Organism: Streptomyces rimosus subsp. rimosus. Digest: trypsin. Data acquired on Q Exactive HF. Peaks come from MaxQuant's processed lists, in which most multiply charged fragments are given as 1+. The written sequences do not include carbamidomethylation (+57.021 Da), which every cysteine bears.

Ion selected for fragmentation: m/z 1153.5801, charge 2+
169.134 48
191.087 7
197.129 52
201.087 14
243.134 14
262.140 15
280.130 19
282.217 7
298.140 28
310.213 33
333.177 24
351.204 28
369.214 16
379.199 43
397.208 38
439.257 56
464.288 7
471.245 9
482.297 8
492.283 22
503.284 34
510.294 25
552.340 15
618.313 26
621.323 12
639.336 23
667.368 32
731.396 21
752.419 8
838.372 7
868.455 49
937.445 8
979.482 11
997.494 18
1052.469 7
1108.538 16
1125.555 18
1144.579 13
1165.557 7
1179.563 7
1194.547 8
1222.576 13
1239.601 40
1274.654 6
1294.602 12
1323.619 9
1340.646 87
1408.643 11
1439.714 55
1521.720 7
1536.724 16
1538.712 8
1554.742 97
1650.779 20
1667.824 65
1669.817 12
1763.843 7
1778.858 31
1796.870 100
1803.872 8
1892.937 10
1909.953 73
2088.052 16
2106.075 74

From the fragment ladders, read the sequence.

With a charge of 2+, the precursor at m/z 1153.5801 amounts to 2305.146 Da as a neutral molecule.

Reading from the C-terminal end, the y series starts at water plus a proton (19.018):
y2 262.140: +243.122 = tentatively D + K, or R + S, order unknown
y3 333.177: +71.037 = A
y5 503.284: +170.107 = tentatively A + V, or G + L/I, order unknown
y6 618.313: +115.029 = D
y7 731.396: +113.083 = L/I
y8 868.455: +137.059 = H
y9 997.494: +129.039 = E
y10 1125.555: +128.061 = Q
y11 1239.601: +114.046 = N
y12 1340.646: +101.045 = T
y13 1439.714: +99.068 = V
y14 1554.742: +115.028 = D
y15 1667.824: +113.082 = L/I
y16 1796.870: +129.046 = E
y17 1909.953: +113.083 = L/I
y19 2106.075: +196.122 = tentatively P + V, order unknown
Subtracting the last y ion from MH+: 200.08 = tentatively A + E, order unknown

b series | from N-terminus | start H+ (1.007):
b2 201.087: +200.080 = tentatively A + E, order unknown
b3 298.140: +97.053 = P
b4 397.208: +99.068 = V
b5 510.294: +113.086 = L/I
b6 639.336: +129.042 = E
b7 752.419: +113.083 = L/I
b? 1803.872: +1051.453 = an unread stretch

The steps fix <200.080>PVLELDVTNQEHLD<170.107>A<243.122>, where a mass stands for residues that they leave open. Any L could be I.

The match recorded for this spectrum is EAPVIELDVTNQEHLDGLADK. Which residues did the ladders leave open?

200.080 = EA (calculated 200.080)
170.107 = GL (calculated 170.106)
243.122 = DK (calculated 243.122)
Total: 2305.144 Da calculated, 2305.146 Da from the precursor.

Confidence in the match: 0.99
Annotated peaks: 169.13 is PV-CO internal, 197.13 is PV internal, 201.09 is b2, 243.13 is IE internal, 262.14 is y2, 280.13 is b3-H2O, 298.14 is b3, 310.21 is PVI internal, 333.18 is y3, 369.21 is a4, 379.20 is b4-H2O, 397.21 is b4, 439.26 is PVIE internal, 471.25 is IELD internal, 482.30 is a5, 492.28 is b5-H2O, 503.28 is y5, 510.29 is b5, 552.34 is PVIEL internal, 618.31 is y6, 621.32 is b6-H2O, 639.34 is b6, 667.37 is PVIELD internal, 731.40 is y7, 752.42 is b7, 868.46 is y8, 979.48 is y9-H2O, 997.49 is y9, 1108.54 is y10-NH3, 1125.56 is y10, 1144.58 is prec-H2O++, 1222.58 is y11-NH3, 1239.60 is y11, 1323.62 is y12-NH3, 1340.65 is y12, 1439.71 is y13, 1536.72 is y14-H2O, 1554.74 is y14, 1667.82 is y15, 1778.86 is y16-H2O, 1796.87 is y16, 1803.87 is b16, 1892.94 is y17-NH3, 1909.95 is y17, 2088.05 is y19-H2O, 2106.08 is y19